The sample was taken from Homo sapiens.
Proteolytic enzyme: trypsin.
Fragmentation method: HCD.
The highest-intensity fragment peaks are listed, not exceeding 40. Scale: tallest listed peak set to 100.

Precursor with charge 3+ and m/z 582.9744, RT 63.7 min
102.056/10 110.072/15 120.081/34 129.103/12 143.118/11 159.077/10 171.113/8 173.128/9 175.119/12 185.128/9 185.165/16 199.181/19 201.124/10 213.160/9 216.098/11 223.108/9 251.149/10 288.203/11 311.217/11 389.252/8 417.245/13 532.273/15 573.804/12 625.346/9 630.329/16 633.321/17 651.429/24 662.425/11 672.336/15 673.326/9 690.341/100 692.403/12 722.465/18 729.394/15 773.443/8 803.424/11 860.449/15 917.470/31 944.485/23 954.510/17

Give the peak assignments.
| m/z | ion |
|---|---|
| 175.119 | y1 |
| 288.203 | y2 |
| 417.245 | y3 |
| 532.273 | y4 |
| 633.321 | y5 |
| 690.341 | y6 |
| 803.424 | y7 |
| 860.449 | y8 |
| 917.470 | y9 |
| 630.329 | b5 |
| 729.394 | b6 |
| 944.485 | b9 |
| 672.336 | y6-H2O |
| 143.118 | int(GL-CO) |
| 159.077 | int(TG) |
| 171.113 | int(GL) |
| 173.128 | int(VT-CO) |
| 201.124 | int(VT) |
| 216.098 | int(TGG) |
| 102.056 | immonium E |

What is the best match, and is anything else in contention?
C[Carbamidomethyl]KLLDVTGGLGTDELR, very strong

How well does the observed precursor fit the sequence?
The calculated m/z comes out at 582.9733, for an error of +1.8 ppm.

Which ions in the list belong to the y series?
y1, y2, y3, y4, y5, y6, y7, y8 and y9.

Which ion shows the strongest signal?
m/z 690.341 is due to y6, that is, the last 6 residues (GTDELR), charge 1+.

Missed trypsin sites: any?
Yes, 1: after K2.